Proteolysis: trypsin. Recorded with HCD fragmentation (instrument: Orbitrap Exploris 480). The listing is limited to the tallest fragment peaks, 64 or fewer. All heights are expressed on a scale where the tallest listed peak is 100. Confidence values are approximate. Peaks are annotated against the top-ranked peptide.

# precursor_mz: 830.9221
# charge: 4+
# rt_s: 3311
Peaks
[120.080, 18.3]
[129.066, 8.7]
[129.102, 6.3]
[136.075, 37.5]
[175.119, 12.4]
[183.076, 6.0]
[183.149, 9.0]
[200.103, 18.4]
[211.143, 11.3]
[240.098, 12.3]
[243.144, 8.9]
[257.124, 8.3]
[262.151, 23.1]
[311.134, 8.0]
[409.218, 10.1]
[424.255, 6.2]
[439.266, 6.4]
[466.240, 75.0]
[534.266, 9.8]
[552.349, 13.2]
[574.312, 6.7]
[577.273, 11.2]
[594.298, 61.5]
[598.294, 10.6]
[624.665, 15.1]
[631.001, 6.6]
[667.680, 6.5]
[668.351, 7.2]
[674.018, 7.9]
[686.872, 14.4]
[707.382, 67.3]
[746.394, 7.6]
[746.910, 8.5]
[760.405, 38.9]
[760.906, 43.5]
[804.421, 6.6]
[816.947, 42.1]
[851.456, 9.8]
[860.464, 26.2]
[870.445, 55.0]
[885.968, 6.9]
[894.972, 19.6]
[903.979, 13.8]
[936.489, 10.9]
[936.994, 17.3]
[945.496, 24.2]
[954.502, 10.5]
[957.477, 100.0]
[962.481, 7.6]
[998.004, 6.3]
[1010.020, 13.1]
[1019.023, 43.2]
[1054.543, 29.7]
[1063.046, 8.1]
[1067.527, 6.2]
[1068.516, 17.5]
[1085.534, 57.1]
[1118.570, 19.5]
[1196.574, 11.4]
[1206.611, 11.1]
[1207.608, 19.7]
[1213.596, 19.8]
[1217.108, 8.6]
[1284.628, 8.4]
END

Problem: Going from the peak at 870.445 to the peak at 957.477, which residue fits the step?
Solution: The interval measures 87.032 and matches serine (S), residue mass 87.032.

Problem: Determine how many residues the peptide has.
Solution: The peptide has 29 residues.

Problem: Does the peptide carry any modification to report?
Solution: No, none to report.

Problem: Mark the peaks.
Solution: 120.080 (imm(F)), 136.075 (imm(Y)), 175.119 (y1), 183.149 (a2), 200.103 (int AQ), 211.143 (b2), 243.144 (int NK), 257.124 (int QQ), 262.151 (y2), 409.218 (y3), 424.255 (b4), 439.266 (int PVNK), 466.240 (y4), 534.266 (y9-H2O^2+), 552.349 (b5), 577.273 (y5-NH3), 594.298 (y5), 598.294 (y10-H2O^2+), 686.872 (b12^2+), 707.382 (y6), 760.405 (b13^2+), 760.906 (b13^2+ 13C), 816.947 (b14^2+), 851.456 (b15-H2O^2+), 860.464 (b15^2+), 870.445 (y7), 894.972 (b16-H2O^2+), 903.979 (b16^2+), 945.496 (b17-H2O^2+), 954.502 (b17^2+), 957.477 (y8), 1010.020 (b18-H2O^2+), 1019.023 (b18^2+), 1054.543 (b19^2+), 1067.527 (y9-H2O), 1068.516 (y9-NH3), 1085.534 (y9), 1118.570 (b20^2+), 1196.574 (y10-NH3), 1213.596 (y10), 1217.108 (b22-H2O^2+), 1284.628 (y11)

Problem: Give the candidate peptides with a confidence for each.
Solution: IPVNKPGRFESFFLSSTEAQQSYLQGFSR
Confidence: 99%

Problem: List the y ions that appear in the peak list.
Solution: y1, y2, y3, y4, y5, y6, y7, y8, y9, y10 and y11.

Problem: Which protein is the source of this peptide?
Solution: Beta-conglycinin alpha subunit 1 (CG-3, P0DO16, Glycine max), residues 311 to 339 (not unique: other genes encoding it, 5).